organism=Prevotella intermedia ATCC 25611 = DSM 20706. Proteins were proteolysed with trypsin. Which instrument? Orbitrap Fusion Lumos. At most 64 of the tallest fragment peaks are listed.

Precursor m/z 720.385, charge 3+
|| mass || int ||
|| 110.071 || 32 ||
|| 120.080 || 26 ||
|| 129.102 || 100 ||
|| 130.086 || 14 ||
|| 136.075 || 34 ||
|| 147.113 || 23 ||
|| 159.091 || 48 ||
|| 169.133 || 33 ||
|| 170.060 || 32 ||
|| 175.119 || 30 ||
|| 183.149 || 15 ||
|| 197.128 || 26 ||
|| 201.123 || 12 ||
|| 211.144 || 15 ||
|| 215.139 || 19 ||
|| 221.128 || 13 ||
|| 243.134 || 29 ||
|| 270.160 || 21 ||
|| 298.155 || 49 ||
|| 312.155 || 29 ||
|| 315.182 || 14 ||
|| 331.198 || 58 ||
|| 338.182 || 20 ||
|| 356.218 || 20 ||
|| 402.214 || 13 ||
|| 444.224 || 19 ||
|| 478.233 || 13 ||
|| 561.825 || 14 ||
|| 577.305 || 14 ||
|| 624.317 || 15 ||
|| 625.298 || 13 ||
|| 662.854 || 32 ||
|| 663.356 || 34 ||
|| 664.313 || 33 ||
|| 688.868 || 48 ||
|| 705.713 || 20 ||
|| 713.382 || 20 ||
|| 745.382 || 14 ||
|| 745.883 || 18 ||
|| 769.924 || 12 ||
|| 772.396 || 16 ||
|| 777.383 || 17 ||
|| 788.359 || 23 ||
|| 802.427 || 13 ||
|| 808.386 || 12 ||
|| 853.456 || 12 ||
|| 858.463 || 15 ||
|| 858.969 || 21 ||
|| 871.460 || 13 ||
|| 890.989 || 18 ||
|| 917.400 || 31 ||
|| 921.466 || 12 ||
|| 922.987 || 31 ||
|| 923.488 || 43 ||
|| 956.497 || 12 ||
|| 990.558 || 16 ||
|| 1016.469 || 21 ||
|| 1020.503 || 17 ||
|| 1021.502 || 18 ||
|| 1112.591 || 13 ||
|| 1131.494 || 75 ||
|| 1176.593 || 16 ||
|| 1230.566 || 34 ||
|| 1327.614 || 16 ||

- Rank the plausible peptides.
  #1 WKELLLEAGVDKAEVM[Oxidation]PSK | 99%

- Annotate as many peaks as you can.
  y1-H2O+ 129.102; y1-NH3+ 130.086; y1+ 147.113; imm. W 159.091; b2-NH3+ 298.155; b2+ 315.182; y3+ 331.198; internal ELL 356.218; b3+ 444.224; y4+ 478.233; y5+ 577.305; y12++ 624.317; y7-CH4SO+ 713.382; y14++ 745.382; y14++ isotope 745.883; y7+ 777.383; y16++ 858.463; y16++ isotope 858.969; y17-CH4SO++ 890.989; y17++ 922.987; y17++ isotope 923.488; y9+ 1020.503; y9+ isotope 1021.502; y11-CH4SO+ 1112.591; y11+ 1176.593